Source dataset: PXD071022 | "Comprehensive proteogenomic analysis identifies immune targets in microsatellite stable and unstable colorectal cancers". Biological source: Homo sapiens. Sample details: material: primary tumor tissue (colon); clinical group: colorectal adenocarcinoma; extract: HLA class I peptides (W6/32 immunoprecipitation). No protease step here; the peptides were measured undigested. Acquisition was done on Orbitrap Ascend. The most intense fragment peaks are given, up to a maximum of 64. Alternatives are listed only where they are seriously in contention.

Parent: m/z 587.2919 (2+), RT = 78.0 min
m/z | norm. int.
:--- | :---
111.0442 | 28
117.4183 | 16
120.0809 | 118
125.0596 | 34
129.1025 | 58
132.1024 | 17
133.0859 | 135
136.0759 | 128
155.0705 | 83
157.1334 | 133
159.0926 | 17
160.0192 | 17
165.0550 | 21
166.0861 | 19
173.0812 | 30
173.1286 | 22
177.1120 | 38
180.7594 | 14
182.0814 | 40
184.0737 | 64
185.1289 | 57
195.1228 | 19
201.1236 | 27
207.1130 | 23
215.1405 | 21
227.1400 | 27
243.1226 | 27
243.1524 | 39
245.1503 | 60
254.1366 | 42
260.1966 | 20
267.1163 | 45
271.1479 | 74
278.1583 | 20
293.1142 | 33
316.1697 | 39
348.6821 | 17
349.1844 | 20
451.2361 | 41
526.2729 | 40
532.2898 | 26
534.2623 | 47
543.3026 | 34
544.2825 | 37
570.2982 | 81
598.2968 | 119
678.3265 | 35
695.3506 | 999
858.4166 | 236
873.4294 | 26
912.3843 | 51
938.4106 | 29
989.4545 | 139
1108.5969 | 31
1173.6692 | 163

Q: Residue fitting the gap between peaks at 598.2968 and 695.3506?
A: The residue mass of proline (P) is 97.0528, which matches the gap of 97.0538.

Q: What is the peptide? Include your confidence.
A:
#1 ALMYPPYRY, 0.99

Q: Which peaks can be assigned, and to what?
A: 136.08 [immonium Y]; 157.13 [a2]; 182.08 [y1]; 185.13 [b2]; 316.17 [b3]; 598.30 [y4]; 678.33 [y5-NH3]; 695.35 [y5]; 858.42 [y6]; 989.45 [y7]

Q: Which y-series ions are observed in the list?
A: y1, y4, y5, y6 and y7.